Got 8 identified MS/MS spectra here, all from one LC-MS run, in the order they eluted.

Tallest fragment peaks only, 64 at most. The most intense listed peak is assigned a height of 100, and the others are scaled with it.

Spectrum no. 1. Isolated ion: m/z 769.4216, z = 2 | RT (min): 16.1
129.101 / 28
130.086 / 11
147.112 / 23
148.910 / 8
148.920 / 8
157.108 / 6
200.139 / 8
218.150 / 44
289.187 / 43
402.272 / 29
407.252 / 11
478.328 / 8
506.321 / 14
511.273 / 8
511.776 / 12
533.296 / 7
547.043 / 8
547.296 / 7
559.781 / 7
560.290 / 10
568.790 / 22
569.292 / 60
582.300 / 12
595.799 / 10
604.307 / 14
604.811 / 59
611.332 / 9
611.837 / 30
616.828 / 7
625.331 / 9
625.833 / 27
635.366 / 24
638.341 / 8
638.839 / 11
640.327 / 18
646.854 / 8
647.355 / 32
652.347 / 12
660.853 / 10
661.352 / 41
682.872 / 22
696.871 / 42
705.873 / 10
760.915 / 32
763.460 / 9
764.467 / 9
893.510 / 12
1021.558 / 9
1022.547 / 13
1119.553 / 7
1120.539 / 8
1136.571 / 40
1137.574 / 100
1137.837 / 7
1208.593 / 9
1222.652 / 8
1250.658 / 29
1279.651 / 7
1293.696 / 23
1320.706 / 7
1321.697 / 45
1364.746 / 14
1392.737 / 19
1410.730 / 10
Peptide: RLHVEKEEDIAAK (confidence 99%)
Monoisotopic mass: 1536.8260 Da | Bonds covered: 9 of 12 | Protein match: Uncharacterized protein (TGME49_239400, A0A125YXW8)
Identified fragments: 129.101 -> y1-H2O; 130.086 -> y1-NH3; 147.112 -> y1; 200.139 -> y2-H2O; 218.150 -> y2; 289.187 -> y3; 402.272 -> y4; 407.252 -> b3; 478.328 -> a4; 506.321 -> b4; 511.273 -> b8^2+; 559.781 -> b9-H2O^2+; 568.790 -> b9^2+; 616.828 -> b10-NH3^2+; 625.331 -> b10^2+; 625.833 -> y11-H2O^2+; 635.366 -> b5; 652.347 -> b11-NH3^2+; 660.853 -> b11^2+; 760.915 -> precursor-NH3^2+; 763.460 -> b6; 1021.558 -> b8; 1119.553 -> b9-NH3; 1136.571 -> b9; 1250.658 -> y11-H2O; 1320.706 -> b11

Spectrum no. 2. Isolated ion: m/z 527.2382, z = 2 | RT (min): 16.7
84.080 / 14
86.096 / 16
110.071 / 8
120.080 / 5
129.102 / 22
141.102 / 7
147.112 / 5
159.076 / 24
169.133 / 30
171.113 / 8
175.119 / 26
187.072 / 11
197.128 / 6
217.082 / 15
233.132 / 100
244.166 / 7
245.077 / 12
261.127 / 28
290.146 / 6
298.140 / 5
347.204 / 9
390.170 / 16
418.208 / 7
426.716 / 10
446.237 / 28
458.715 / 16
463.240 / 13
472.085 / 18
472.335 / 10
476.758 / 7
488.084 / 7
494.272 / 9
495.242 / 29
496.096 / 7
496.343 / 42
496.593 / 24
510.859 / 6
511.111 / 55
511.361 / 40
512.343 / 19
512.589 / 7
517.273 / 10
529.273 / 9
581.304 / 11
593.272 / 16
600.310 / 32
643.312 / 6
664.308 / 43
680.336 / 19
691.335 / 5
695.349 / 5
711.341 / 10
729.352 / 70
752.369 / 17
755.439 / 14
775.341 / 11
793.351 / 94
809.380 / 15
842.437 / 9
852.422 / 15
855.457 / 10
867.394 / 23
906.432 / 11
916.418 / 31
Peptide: M[Oxidation]IEAM[Oxidation]GVDR (confidence 99%)
Monoisotopic mass: 1052.4631 Da | Bonds covered: 7 of 8 | Protein match: ribose-phosphate diphosphokinase (TGME49_220100, S8F5K6)
Identified fragments: 86.096 -> imm. L/I; 175.119 -> y1; 197.128 -> b2-CH4SO; 233.132 -> a2; 261.127 -> b2; 290.146 -> y2; 390.170 -> b3; 446.237 -> y4; 495.242 -> precursor-CH4SO^2+; 529.273 -> y5-CH4SO; 593.272 -> y5; 600.310 -> y6-CH4SO; 664.308 -> y6; 729.352 -> y7-CH4SO; 775.341 -> y7-H2O; 793.351 -> y7; 842.437 -> y8-CH4SO; 906.432 -> y8

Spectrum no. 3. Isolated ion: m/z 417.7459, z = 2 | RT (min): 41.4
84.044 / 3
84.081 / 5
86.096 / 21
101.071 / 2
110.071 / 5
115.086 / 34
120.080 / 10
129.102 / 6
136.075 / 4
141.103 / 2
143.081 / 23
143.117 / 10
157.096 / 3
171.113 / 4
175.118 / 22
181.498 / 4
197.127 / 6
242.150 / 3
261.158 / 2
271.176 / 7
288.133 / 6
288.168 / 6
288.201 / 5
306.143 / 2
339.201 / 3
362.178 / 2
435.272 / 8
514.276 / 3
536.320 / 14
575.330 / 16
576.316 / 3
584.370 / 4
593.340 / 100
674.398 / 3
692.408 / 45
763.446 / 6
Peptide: AAVGTFLR (confidence 99%)
Monoisotopic mass: 833.4759 Da | Bonds covered: 7 of 7 | Protein match: Thrombospondin type 1 domain-containing protein (TGRH88_065850, A0A7J6JXE5)
Identified fragments: 86.096 -> imm. L/I; 115.086 -> a2; 120.080 -> imm. F; 129.102 -> VG-CO internal; 143.081 -> b2; 143.117 -> AV-CO internal; 157.096 -> VG internal; 171.113 -> AV internal; 175.118 -> y1; 242.150 -> b3; 261.158 -> FL internal; 271.176 -> y2-NH3; 288.133 -> GTF-H2O internal; 288.168 -> y5-H2O^2+; 288.201 -> y2; 306.143 -> GTF internal; 435.272 -> y3; 536.320 -> y4; 575.330 -> y5-H2O; 576.316 -> y5-NH3; 593.340 -> y5; 674.398 -> y6-H2O; 692.408 -> y6; 763.446 -> y7

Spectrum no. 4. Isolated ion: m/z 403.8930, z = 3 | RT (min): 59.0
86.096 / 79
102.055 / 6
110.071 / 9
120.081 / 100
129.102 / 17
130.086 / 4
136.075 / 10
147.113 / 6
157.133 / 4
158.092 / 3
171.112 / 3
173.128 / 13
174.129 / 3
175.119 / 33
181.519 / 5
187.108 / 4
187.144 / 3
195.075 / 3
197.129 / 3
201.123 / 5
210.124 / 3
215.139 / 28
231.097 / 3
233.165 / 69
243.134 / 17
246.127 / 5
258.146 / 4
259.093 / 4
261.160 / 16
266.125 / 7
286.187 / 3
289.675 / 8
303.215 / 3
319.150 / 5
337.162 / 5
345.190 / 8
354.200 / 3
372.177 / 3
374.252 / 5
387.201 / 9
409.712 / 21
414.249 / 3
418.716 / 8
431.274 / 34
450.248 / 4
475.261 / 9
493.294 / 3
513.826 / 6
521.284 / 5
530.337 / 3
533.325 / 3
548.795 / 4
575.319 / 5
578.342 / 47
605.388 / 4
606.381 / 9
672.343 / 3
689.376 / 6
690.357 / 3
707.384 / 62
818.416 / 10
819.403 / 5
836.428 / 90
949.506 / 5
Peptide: LFIEEFGAKR (confidence 99%)
Monoisotopic mass: 1208.6554 Da | Bonds covered: 9 of 9 | Protein match: phosphoglucomutase (alpha-D-glucose-1,6-bisphosphate-dependent) (GPM1, S8GGT0)
Identified fragments: 86.096 -> imm. L/I; 102.055 -> imm. E; 120.081 -> imm. F; 158.092 -> y1-NH3; 175.119 -> y1; 215.139 -> IE-CO internal; 231.097 -> EE-CO internal; 233.165 -> a2; 243.134 -> IE internal; 259.093 -> EE internal; 261.160 -> b2; 286.187 -> y2-NH3; 289.675 -> y5^2+; 303.215 -> y2; 345.190 -> y6-H2O^2+; 354.200 -> y6^2+; 372.177 -> IEE internal; 374.252 -> y3; 409.712 -> y7-H2O^2+; 414.249 -> y4-NH3; 418.716 -> y7^2+; 431.274 -> y4; 475.261 -> y8^2+; 548.795 -> y9^2+; 578.342 -> y5; 689.376 -> y6-H2O; 690.357 -> y6-NH3; 707.384 -> y6; 818.416 -> b7-H2O; 819.403 -> y7-NH3; 836.428 -> b7; 949.506 -> y8

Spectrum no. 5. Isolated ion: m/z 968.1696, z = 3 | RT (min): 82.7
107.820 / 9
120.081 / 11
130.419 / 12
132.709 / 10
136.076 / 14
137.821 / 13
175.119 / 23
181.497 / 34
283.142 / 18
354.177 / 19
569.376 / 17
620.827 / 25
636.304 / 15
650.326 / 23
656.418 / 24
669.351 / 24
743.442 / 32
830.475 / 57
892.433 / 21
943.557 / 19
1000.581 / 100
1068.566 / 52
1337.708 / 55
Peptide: GGAPAGGPAAQGPPAGLSGASSSVGLSSSPLLAR (confidence 90%)
Monoisotopic mass: 2901.4944 Da | Bonds covered: 10 of 33 | Protein match: AP2 domain transcription factor AP2VIII-2 (AP2VIII2, S8GJZ9)
Identified fragments: 175.119 -> y1; 283.142 -> b4; 354.177 -> b5; 569.376 -> y5; 636.304 -> b9; 743.442 -> y7; 830.475 -> y8; 892.433 -> b12; 943.557 -> y9; 1000.581 -> y10

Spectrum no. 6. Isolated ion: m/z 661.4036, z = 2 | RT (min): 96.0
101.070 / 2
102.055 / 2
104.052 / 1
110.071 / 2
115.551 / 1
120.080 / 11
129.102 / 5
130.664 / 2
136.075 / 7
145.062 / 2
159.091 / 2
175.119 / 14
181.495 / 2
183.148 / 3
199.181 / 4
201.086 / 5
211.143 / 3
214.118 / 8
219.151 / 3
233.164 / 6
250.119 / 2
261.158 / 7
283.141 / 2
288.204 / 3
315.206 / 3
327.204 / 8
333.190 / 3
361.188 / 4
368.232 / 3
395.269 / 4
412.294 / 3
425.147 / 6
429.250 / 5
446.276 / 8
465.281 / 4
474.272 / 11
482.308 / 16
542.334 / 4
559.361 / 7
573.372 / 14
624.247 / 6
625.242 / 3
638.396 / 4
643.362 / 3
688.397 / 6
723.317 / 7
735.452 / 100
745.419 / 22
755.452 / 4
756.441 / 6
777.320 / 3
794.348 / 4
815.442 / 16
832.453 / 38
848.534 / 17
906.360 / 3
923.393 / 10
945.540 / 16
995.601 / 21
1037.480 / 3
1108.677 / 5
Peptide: GGVLFLPGVPPIR (confidence 99%)
Monoisotopic mass: 1320.7918 Da | Bonds covered: 8 of 12 | Protein match: Transmembrane protein (TGME49_205360, S8GDT3)
Identified fragments: 120.080 -> imm. F; 175.119 -> y1; 183.148 -> LP-CO internal; 211.143 -> LP internal; 214.118 -> b3; 233.164 -> LF-CO internal; 261.158 -> LF internal; 288.204 -> y2; 327.204 -> b4; 368.232 -> y7^2+; 446.276 -> a5; 465.281 -> y4-NH3; 474.272 -> b5; 482.308 -> y4; 638.396 -> y6; 735.452 -> y7; 848.534 -> y8; 995.601 -> y9; 1108.677 -> y10
Probably mixed in: NYM[Oxidation]AQVAEILSGDSVVLR (3+, m/z 661.01): 425.147 -> b3; 573.372 -> y5; 624.247 -> b5; 688.397 -> y6; 723.317 -> b6; 745.419 -> y7; 794.348 -> b7; 832.453 -> y8; 923.393 -> b8; 945.540 -> y9

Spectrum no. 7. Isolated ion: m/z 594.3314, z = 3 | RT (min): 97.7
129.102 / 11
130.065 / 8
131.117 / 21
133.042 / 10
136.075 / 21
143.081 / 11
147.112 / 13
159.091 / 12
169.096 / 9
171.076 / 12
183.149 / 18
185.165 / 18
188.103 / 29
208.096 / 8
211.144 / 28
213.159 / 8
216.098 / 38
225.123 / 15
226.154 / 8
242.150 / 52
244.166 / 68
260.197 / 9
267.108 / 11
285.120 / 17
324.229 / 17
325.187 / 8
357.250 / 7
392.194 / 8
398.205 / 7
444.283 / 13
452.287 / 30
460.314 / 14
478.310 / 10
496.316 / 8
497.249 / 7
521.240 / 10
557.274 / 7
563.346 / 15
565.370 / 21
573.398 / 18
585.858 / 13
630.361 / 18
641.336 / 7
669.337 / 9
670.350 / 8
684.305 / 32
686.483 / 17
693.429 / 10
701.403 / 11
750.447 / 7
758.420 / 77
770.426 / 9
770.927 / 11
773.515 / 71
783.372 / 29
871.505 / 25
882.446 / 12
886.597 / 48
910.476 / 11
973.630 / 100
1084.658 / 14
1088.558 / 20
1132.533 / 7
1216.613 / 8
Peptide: LQPLLQGC[Carbamidomethyl]LGAWSLPK (confidence 99%)
Monoisotopic mass: 1779.9706 Da | Bonds covered: 13 of 15 | Protein match: Rhoptry protein, putative (TGME49_315210, S8G2G8)
Identified fragments: 129.102 -> y1-H2O; 133.042 -> imm. C(cam); 147.112 -> y1; 159.091 -> imm. W; 225.123 -> b2-NH3; 226.154 -> y2-H2O; 242.150 -> b2; 244.166 -> y2; 324.229 -> PLL internal; 357.250 -> y3; 444.283 -> y4; 452.287 -> b4; 565.370 -> b5; 630.361 -> y5; 669.337 -> PLLQGC[Carbamidomethyl] internal; 693.429 -> b6; 701.403 -> y6; 750.447 -> b7; 758.420 -> y7; 770.426 -> y14^2+; 770.927 -> y14^2+ M+1; 871.505 -> y8; 910.476 -> b8; 1088.558 -> y10; 1216.613 -> y11
Probably mixed in: NTSLSILSLLK (2+, m/z 594.86): 216.098 -> b2; 260.197 -> y2; 460.314 -> y4; 573.398 -> y5; 686.483 -> y6; 773.515 -> y7; 886.597 -> y8; 973.630 -> y9

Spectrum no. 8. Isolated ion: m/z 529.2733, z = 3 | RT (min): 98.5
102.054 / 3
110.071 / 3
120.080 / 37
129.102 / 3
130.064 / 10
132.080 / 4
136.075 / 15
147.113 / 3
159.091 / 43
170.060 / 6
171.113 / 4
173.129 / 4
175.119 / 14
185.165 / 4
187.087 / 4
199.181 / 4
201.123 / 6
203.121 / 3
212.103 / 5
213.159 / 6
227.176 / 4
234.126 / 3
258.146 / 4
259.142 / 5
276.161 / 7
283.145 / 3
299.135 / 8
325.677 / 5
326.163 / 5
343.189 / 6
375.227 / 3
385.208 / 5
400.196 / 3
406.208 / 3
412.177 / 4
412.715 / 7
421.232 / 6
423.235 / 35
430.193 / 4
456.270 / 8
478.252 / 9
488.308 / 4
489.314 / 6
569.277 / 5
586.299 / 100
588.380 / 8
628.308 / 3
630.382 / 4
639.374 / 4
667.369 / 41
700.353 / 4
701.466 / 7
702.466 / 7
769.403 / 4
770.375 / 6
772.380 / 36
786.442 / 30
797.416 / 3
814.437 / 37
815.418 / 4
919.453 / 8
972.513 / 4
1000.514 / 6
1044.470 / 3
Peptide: WRLPNFWYFTR (confidence 99%)
Monoisotopic mass: 1584.7990 Da | Bonds covered: 7 of 10 | Protein match: Ser/Thr phosphatase family protein (TGME49_297650, S8GJY7)
Identified fragments: 120.080 -> imm. F; 136.075 -> imm. Y; 159.091 -> imm. W; 175.119 -> y1; 212.103 -> PN internal; 259.142 -> y2-NH3; 325.677 -> b5-NH3^2+; 326.163 -> b2-NH3; 343.189 -> b2; 406.208 -> y3-NH3; 423.235 -> y3; 456.270 -> b3; 569.277 -> y4-NH3; 586.299 -> y4; 639.374 -> a5; 667.369 -> b5; 772.380 -> y5; 786.442 -> a6; 797.416 -> b6-NH3; 814.437 -> b6; 919.453 -> y6; 1000.514 -> b7

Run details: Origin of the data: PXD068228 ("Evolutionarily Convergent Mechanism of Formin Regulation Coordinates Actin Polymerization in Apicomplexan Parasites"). The sample was taken from Toxoplasma gondii ME49. Conditions of this sample: strain: ME49; extract: in-gel tryptic digest. Proteins were digested with trypsin. The measurements were made on Orbitrap Eclipse.